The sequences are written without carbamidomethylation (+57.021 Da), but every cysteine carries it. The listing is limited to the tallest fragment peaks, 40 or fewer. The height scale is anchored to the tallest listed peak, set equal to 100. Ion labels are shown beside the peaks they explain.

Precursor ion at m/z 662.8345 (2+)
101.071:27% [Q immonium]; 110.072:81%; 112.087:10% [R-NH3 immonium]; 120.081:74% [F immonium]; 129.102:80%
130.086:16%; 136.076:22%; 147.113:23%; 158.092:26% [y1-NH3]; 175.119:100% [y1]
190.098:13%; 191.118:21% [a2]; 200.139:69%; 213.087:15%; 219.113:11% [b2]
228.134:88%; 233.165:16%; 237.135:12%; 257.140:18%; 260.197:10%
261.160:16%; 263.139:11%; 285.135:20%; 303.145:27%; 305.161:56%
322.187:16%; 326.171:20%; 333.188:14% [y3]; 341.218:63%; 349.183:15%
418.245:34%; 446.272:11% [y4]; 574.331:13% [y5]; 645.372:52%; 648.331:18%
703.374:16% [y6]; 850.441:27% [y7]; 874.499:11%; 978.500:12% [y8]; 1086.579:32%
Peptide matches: {"FAQQFEQLGTR": 0.99}
PTMs: none | Elemental formula: C59H89N17O18 | Error: -2.0 ppm | Backbone bonds with an ion: 8 of 10 | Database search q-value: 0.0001 | From protein: Epimerase family protein SAV0769 (SAV0769, Q99VK8) | Order not shown by the fragments: F1-A2, G9-T10

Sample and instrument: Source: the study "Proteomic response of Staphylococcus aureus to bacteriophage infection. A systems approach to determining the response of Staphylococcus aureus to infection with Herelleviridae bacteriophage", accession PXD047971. The sample was sourced from Staphylococcus aureus. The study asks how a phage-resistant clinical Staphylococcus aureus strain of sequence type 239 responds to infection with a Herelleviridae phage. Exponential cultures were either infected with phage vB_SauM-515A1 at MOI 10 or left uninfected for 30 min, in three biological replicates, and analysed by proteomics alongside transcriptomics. Recorded for this sample: strain: SA191REV (sequence type 239); material: cells; medium: LB. Proteins were proteolysed with trypsin. The mass spectrometer was Q Exactive HF.